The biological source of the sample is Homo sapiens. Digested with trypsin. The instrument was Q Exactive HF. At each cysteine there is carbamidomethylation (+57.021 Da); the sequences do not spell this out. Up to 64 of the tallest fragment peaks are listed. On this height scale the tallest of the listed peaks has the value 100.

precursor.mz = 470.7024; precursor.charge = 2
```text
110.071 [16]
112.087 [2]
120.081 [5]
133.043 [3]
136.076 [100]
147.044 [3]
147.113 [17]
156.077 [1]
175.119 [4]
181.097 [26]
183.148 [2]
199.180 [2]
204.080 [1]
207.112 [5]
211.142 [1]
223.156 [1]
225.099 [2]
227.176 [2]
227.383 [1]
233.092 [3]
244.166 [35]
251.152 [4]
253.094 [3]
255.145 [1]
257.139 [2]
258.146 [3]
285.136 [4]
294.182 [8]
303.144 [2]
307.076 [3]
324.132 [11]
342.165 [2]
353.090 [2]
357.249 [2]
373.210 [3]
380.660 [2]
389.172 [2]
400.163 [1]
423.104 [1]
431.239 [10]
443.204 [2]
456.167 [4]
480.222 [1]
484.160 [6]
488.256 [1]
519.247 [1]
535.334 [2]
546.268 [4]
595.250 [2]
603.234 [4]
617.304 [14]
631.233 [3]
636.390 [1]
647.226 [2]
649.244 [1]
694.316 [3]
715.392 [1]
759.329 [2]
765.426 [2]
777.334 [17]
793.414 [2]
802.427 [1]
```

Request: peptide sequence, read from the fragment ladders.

Precursor (2+) at m/z 470.7024: neutral mass 939.390 Da.

We read the y series from the C-terminus, starting from water plus a proton (19.018):
y1 147.113: +128.095 = K
y2 294.182: +147.069 = F
y3 431.239: +137.057 = H
y4 546.268: +115.029 = D
y5 617.304: +71.036 = A
y6 777.334: +160.030 = C(+57.02)
Last y -> MH+ (whole peptide): 163.06 = Y

The peptide comes out as YCADHFK, calculated mass 939.391 Da.

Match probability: 0.99
Annotation:
147.113: y1
294.182: y2
431.239: y3
546.268: y4
617.304: y5
777.334: y6
389.172: y6^2+
647.226: b5
759.329: y6-H2O
380.660: y6-NH3^2+
225.099: internal DH-CO
253.094: internal DH
257.139: internal HF-CO
285.136: internal HF
324.132: internal ADH
400.163: internal DHF
484.160: internal CADH
110.071: imm(H)
120.081: imm(F)
133.043: imm(C(cam))
136.076: imm(Y)